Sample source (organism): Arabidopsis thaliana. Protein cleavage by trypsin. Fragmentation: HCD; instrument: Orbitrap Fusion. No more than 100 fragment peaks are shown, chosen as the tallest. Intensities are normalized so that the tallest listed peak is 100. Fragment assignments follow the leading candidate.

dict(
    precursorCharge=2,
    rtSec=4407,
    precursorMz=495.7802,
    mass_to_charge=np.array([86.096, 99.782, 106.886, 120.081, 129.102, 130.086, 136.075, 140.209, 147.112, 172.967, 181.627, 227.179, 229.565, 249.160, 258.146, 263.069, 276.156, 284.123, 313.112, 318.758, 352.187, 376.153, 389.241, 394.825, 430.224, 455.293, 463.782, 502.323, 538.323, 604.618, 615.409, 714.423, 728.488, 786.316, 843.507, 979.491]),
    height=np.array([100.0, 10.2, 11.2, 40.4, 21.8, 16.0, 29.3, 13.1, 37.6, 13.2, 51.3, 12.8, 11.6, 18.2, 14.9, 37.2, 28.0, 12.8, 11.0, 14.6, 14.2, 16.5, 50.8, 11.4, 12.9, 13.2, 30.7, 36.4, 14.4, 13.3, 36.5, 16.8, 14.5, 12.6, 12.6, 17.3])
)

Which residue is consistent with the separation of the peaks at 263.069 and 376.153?
Subtraction gives 113.084, which matches the residue mass of leucine or isoleucine (L/I) (113.084).

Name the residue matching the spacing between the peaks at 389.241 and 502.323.
Observed 113.082, residue mass 113.084, matched to leucine or isoleucine (L/I).

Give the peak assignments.
86.096: imm. L/I
129.102: y1-18
130.086: y1-17
147.112: y1
258.146: y2-18
263.069: b2
276.156: y2
376.153: b3
389.241: y3
463.782: parent-64^2
502.323: y4
538.323: b5-64
615.409: y5
728.488: y6
843.507: y7

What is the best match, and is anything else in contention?
M[+15.9949]DLLLLEK
Conf.: near certain

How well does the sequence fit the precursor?
The theoretical value, m/z 495.7806, yields a relative error of -0.9 ppm.

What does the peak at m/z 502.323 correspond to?
The signal at m/z 502.323 corresponds to y4, namely the last 4 residues (LLEK), charge 1+.

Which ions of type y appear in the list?
y1, y2, y3, y4, y5, y6 and y7.

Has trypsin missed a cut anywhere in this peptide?
There are none.